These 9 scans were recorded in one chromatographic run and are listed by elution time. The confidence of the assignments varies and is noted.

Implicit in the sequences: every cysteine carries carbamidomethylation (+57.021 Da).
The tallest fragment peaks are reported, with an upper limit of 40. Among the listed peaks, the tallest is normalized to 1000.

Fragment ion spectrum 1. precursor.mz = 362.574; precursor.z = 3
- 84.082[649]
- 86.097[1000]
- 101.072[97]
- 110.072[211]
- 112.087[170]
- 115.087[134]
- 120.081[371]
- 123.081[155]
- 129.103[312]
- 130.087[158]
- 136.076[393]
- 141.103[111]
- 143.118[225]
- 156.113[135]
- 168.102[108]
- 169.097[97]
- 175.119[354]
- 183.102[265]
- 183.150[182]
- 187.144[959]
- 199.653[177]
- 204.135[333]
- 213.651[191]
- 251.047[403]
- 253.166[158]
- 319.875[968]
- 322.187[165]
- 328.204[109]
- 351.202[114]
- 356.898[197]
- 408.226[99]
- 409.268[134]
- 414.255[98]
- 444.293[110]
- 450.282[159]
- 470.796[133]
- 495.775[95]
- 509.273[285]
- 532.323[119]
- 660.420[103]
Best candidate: LRRPIFRK
Confidence: high
Formula: C50H88N18O9; Calculated mass: 1084.6982 Da; Cleavages seen: 2 of 7; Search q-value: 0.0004
What each peak is: 450.282 -> y_3+ | 660.420 -> y_5+ | 213.651 -> b_3++ | 129.103 -> y_1-H2O+ | 130.087 -> y_1-NH3+ | 253.166 -> b_2-NH3+ | 409.268 -> b_3-NH3+ | 356.898 -> p-NH3+++ | 84.082 -> imm. K-NH3 | 86.097 -> imm. L/I | 112.087 -> imm. R-NH3 | 120.081 -> imm. F

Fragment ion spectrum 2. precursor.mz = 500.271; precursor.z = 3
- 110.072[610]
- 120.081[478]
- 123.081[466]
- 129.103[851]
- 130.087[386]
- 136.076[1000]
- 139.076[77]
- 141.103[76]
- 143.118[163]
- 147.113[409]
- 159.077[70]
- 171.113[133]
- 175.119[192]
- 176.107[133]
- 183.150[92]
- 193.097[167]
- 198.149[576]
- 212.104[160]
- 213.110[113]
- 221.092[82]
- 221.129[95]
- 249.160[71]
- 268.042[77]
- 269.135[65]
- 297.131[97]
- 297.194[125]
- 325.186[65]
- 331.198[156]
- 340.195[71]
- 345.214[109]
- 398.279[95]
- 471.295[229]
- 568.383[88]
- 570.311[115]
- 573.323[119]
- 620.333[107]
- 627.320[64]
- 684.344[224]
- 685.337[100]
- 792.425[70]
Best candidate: LYRHHTGYPGGLK
Confidence: high
Formula: C69H103N21O17; Calculated mass: 1497.7841 Da; Cleavages seen: 4 of 12; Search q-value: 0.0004
What each peak is: 147.113 -> y_1+ | 471.295 -> y_5+ | 792.425 -> y_8+ | 570.311 -> b_4+ | 129.103 -> y_1-H2O+ | 130.087 -> y_1-NH3+ | 684.344 -> y_12-H2O++ | 249.160 -> a_2+ | 212.104 -> int. PGG | 325.186 -> int. PGGL | 110.072 -> imm. H | 136.076 -> imm. Y

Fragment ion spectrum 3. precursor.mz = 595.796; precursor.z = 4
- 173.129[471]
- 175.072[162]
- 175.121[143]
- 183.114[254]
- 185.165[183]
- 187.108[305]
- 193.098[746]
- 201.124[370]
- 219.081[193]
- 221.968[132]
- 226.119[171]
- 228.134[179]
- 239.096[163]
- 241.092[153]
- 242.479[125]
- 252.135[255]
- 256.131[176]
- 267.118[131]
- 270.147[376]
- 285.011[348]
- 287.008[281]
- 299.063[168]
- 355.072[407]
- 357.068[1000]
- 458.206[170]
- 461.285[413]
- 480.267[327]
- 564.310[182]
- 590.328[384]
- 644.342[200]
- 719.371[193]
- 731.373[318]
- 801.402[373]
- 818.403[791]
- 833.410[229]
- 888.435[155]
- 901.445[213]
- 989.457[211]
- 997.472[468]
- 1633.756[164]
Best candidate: LSSVGYGDSRPAAANTNEEGRTK
Confidence: high
Formula: C97H158N32O38; Calculated mass: 2379.1415 Da; Cleavages seen: 7 of 22; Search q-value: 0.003
What each peak is: 461.285 -> y_4+ | 590.328 -> y_5+ | 719.371 -> y_6+ | 833.410 -> y_7+ | 801.402 -> y_15++ | 997.472 -> y_19++ | 201.124 -> b_2+ | 183.114 -> b_2-H2O+ | 270.147 -> b_3-H2O+ | 173.129 -> a_2+

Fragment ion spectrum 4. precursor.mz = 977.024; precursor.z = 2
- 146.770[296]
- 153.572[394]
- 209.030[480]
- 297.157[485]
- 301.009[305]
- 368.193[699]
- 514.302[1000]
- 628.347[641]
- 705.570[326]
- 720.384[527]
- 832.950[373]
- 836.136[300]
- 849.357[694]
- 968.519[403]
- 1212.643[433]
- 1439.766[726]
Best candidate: RTPGVGEHQLHINPQAAK
Confidence: low
What each peak is: 514.302 -> y_5+ | 628.347 -> y_6+ | 1212.643 -> b_11+ | 1439.766 -> b_13+ | 720.384 -> b_13++ | 832.950 -> b_15++ | 968.519 -> p-NH3++ | 297.157 -> int. PQA | 368.193 -> int. PQAA

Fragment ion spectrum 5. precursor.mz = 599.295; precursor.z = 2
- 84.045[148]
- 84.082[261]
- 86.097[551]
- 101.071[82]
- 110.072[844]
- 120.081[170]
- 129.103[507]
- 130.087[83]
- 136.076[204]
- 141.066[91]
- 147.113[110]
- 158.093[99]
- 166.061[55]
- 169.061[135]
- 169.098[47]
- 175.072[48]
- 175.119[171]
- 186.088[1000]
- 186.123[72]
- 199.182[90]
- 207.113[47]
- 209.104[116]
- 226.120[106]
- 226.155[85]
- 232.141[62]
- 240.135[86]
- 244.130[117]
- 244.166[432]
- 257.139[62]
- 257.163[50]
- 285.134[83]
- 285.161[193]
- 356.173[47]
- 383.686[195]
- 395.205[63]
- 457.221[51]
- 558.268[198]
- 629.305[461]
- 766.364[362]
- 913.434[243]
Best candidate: ANVFHAYYGR
Confidence: very high
Formula: C56H76N16O14; Calculated mass: 1196.5727 Da; Cleavages seen: 8 of 9; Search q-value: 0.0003
What each peak is: 175.119 -> y_1+ | 232.141 -> y_2+ | 395.205 -> y_3+ | 558.268 -> y_4+ | 629.305 -> y_5+ | 766.364 -> y_6+ | 383.686 -> y_6++ | 913.434 -> y_7+ | 457.221 -> y_7++ | 186.088 -> b_2+ | 169.061 -> b_2-NH3+ | 158.093 -> a_2+ | 257.163 -> a_3+ | 209.104 -> int. HA | 257.139 -> int. FH-CO | 285.134 -> int. FH | 356.173 -> int. FHA | 110.072 -> imm. H | 120.081 -> imm. F | 136.076 -> imm. Y

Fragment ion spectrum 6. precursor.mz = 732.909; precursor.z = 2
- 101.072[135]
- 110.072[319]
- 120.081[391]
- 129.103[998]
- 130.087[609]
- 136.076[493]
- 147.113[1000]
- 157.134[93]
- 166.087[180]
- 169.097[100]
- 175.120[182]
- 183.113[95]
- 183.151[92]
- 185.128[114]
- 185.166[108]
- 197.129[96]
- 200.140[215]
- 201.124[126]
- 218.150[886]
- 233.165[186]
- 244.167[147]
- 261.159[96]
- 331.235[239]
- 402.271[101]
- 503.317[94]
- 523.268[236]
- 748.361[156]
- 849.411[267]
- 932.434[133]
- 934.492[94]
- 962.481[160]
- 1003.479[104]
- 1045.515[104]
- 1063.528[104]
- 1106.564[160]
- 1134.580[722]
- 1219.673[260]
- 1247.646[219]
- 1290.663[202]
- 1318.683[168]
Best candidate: IFSREDTITALAK
Confidence: very high
Formula: C65H109N17O21; Calculated mass: 1463.7984 Da; Cleavages seen: 8 of 12; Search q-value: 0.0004
What each peak is: 147.113 -> y_1+ | 218.150 -> y_2+ | 331.235 -> y_3+ | 402.271 -> y_4+ | 503.317 -> y_5+ | 261.159 -> b_2+ | 748.361 -> b_6+ | 849.411 -> b_7+ | 962.481 -> b_8+ | 1063.528 -> b_9+ | 1134.580 -> b_10+ | 1247.646 -> b_11+ | 1318.683 -> b_12+ | 129.103 -> y_1-H2O+ | 130.087 -> y_1-NH3+ | 200.140 -> y_2-H2O+ | 201.124 -> y_2-NH3+ | 1045.515 -> b_9-H2O+ | 523.268 -> b_9-H2O++ | 233.165 -> a_2+ | 934.492 -> a_8+ | 1219.673 -> a_11+ | 157.134 -> int. AL-CO | 185.128 -> int. AL | 120.081 -> imm. F

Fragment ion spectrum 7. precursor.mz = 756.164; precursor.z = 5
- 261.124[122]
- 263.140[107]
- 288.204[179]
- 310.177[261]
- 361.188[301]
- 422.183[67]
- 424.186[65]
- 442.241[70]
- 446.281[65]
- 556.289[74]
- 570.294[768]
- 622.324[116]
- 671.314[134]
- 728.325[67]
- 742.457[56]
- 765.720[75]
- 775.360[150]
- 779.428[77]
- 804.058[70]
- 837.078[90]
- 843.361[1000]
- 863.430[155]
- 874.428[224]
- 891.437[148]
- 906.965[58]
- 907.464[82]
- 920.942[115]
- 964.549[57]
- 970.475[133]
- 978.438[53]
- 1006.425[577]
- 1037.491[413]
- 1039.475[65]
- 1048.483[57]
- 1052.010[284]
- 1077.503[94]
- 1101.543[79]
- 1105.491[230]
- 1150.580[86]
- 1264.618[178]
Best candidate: DRGINDGDYVYVDGNPVDRPYRGWKPSDPYYK
Confidence: high
Formula: C170H242N46O53; Calculated mass: 3775.7655 Da; Cleavages seen: 13 of 31; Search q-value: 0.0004
What each peak is: 310.177 -> y_2+ | 570.294 -> y_4+ | 906.965 -> y_14++ | 765.720 -> y_19+++ | 804.058 -> y_20+++ | 837.078 -> y_21+++ | 891.437 -> y_22+++ | 442.241 -> b_4+ | 556.289 -> b_5+ | 671.314 -> b_6+ | 728.325 -> b_7+ | 843.361 -> b_8+ | 422.183 -> b_8++ | 1006.425 -> b_9+ | 1105.491 -> b_10+ | 1077.503 -> a_10+ | 261.124 -> int. PY | 263.140 -> int. YV | 424.186 -> int. PYY | 907.464 -> y_14++ iso1
Another precursor seems to contribute: FVNIYVNEEDIR (2+, m/z 755.88): 288.204 -> y_2+ | 361.188 -> b_3+ | 775.360 -> y_6+ | 874.428 -> y_7+ | 1037.491 -> y_8+ | 1150.580 -> y_9+ | 1264.618 -> y_10+

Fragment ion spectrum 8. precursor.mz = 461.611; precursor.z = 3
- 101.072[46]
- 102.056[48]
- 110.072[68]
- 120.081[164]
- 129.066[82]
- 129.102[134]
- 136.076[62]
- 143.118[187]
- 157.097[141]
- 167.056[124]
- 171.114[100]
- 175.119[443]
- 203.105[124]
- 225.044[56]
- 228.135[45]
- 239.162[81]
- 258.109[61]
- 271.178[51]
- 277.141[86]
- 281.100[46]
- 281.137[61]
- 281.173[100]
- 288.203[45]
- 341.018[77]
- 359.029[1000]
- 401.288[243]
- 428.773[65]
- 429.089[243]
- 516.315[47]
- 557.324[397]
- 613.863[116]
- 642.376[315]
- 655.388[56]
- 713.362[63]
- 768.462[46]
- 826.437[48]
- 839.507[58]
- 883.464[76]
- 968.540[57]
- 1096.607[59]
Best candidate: VGIGAEAIRDLLR
Confidence: very high
Formula: C60H107N19O18; Calculated mass: 1381.8041 Da; Cleavages seen: 8 of 12; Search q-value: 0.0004
What each peak is: 175.119 -> y_1+ | 288.203 -> y_2+ | 401.288 -> y_3+ | 516.315 -> y_4+ | 428.773 -> y_7++ | 557.324 -> y_10++ | 613.863 -> y_11++ | 642.376 -> y_12++ | 157.097 -> b_2+ | 271.178 -> y_2-NH3+ | 655.388 -> y_5-NH3+ | 839.507 -> y_7-NH3+ | 1096.607 -> y_10-NH3+ | 129.102 -> a_2+ | 101.072 -> int. GA-CO | 129.066 -> int. GA | 143.118 -> int. GI-CO | 171.114 -> int. GI | 228.135 -> int. GIG | 258.109 -> int. GAE | 102.056 -> imm. E

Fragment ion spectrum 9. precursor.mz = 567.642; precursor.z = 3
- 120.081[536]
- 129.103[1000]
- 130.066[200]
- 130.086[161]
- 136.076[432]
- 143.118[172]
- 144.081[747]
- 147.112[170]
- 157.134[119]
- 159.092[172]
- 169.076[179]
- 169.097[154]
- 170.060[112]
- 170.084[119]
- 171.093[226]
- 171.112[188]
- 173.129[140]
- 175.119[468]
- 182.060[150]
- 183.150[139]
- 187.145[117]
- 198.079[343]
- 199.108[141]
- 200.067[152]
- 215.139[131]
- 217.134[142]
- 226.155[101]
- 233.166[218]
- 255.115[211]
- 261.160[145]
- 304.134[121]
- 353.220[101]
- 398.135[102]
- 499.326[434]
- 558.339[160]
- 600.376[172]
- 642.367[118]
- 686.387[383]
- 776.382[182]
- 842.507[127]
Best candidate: GWM[Oxidation]GVAIQEITPALAK
Confidence: high
Formula: C77H125N19O22S; Calculated mass: 1699.8967 Da; Cleavages seen: 4 of 15; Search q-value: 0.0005
What each peak is: 147.112 -> y_1+ | 499.326 -> y_5+ | 600.376 -> y_6+ | 842.507 -> y_8+ | 129.103 -> y_1-H2O+ | 130.086 -> y_1-NH3+ | 159.092 -> imm. W

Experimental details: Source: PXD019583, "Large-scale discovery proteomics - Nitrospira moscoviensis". The biological source of the sample is Nitrospira moscoviensis. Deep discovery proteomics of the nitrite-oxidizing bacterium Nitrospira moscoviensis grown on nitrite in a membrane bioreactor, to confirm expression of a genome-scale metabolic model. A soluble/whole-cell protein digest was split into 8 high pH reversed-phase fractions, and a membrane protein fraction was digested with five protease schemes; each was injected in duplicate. Conditions of this sample: strain: M-1; genome: NZ_CP011801.1; material: cells; medium: NOB mineral salts medium with nitrite; setting: membrane bioreactor, steady state; extract: membrane protein fraction (DDM solubilised). Protease for the digest: trypsin. Mass spectrometer: Q Exactive.